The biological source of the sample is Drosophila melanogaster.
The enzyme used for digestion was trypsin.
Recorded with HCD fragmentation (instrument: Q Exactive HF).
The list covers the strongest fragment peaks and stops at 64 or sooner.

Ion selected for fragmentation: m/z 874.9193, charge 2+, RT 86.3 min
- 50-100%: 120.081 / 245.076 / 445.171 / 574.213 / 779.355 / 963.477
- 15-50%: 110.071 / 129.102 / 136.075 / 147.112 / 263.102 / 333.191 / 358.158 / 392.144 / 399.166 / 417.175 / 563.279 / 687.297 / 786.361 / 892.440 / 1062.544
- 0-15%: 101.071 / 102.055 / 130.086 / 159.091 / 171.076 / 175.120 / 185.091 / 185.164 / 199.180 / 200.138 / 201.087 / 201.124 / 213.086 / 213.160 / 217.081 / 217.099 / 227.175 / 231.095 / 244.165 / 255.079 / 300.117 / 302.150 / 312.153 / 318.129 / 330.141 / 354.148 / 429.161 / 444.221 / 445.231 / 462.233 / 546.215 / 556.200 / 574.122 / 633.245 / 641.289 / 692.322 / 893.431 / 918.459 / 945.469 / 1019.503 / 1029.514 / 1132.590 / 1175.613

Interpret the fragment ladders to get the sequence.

A precursor at m/z 874.9193 with charge 2+ means a neutral mass of 1747.824 Da.

Beginning at water plus a proton (19.018), read the y ions from the C-terminus:
y1 147.112: +128.094 = K
y2 333.191: +186.079 = W
y3 462.233: +129.042 = E
y4 563.279: +101.046 = T
y5 692.322: +129.043 = E
y6 779.355: +87.033 = S
y7 892.440: +113.085 = L/I
y8 963.477: +71.037 = A
y9 1062.544: +99.067 = V
The last y ion falls 686.29 short of MH+, which corresponds to a gap that this step does not resolve

b fragments, read from the N-terminus, starting with one proton (1.007):
b? 330.141: +329.134 = a gap that this step does not resolve
b? 445.171: +115.030 = D
b? 574.213: +129.042 = E
b? 687.297: +113.084 = L/I
b? 786.361: +99.064 = V

Together the steps give [gap 329.134]DELVALSETEWK, with each open stretch written as its mass. I and L are not distinguished.

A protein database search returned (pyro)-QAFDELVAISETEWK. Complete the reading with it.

329.134 Da is (pyro)-QAF, whose residues add up to 329.138.
Total: 1747.830 Da calculated, 1747.824 Da from the precursor.

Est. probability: 90%
Fragment assignments:
  147.112 y1 +K
  333.191 y2 +W
  462.233 y3 +E
  563.279 y4 +T
  692.322 y5 +E
  779.355 y6 +S
  892.440 y7 +I
  963.477 y8 +A
  1062.544 y9 +V
  330.141 b3 +(pyro)-QAF
  445.171 b4 +D
  574.213 b5 +E
  687.297 b6 +L
  786.361 b7 +V
  129.102 y1-H2O
  130.086 y1-NH3
  444.221 y3-H2O
  945.469 y8-H2O
  556.200 b5-H2O
  302.150 a3
  417.175 a4
  546.215 a5
  185.164 internal-LV-CO
  201.124 internal-IS
  213.086 internal-ET-H2O
  213.160 internal-LV
  217.081 internal-SE
  231.095 internal-ET
  245.076 internal-DE
  263.102 internal-FD
  300.117 internal-SET-H2O
  318.129 internal-SET
  358.158 internal-DEL
  392.144 internal-FDE
  101.071 immonium Q
  102.055 immonium E
  120.081 immonium F
  159.091 immonium W